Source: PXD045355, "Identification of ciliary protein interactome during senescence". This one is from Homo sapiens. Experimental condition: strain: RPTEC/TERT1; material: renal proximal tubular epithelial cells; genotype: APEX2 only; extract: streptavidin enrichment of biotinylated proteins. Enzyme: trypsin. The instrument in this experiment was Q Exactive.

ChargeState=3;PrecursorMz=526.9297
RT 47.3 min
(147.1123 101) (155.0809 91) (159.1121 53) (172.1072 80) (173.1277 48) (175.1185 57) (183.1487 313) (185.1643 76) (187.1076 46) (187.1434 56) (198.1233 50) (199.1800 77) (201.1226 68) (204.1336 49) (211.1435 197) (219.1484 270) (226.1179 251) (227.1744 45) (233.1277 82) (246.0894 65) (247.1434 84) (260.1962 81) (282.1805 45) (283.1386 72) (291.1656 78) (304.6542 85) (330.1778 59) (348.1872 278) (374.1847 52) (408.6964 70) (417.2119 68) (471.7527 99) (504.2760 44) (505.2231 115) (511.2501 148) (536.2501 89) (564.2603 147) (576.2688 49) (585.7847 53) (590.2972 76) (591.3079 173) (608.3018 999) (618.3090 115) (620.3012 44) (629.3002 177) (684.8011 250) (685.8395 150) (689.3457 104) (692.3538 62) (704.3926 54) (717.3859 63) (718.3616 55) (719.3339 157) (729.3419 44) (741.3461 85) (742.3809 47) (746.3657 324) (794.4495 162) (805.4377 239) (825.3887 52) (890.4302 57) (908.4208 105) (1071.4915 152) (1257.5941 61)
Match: KMNMLAGPQPYGGSK (very high)
Calculated mass: 1577.7694 Da
Precursor error: -1.4 ppm
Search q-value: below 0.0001
Organism: Homo sapiens
Stretches of unproven order: K1-N3, P8-Q9, G13-S14
Peak identities:
147.1123 y1
226.1179 int AGP
283.1386 int GPQ
291.1656 y3
304.6542 y6^2+
330.1778 y4-H2O
348.1872 y4
374.1847 b3
408.6964 y8-NH3^2+
417.2119 y8^2+
505.2231 b4
511.2501 y5
590.2972 y6-H2O
608.3018 y6
618.3090 b5
689.3457 b6
719.3339 y7-NH3
729.3419 b7-NH3
746.3657 b7
890.4302 y9